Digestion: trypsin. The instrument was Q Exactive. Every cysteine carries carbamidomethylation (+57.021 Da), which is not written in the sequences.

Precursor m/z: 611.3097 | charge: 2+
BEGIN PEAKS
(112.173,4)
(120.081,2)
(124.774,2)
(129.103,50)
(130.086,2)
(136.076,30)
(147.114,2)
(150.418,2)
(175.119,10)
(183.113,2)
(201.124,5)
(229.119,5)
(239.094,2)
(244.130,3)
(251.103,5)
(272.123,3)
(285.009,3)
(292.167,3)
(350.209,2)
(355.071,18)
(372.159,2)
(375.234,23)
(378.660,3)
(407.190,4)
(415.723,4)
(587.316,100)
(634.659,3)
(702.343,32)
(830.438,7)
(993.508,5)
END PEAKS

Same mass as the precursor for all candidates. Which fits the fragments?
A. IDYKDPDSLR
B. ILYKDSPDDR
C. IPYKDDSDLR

Option A.

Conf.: confident
Assigned peaks:
y1	175.12
y3	375.23
y5	587.32
y6	702.34
y7	830.44
y7^2	415.72
y8	993.51
b2	229.12
a2	201.12
int. KD	244.13
int. YK	292.17
int. DYK	407.19
immonium Y	136.08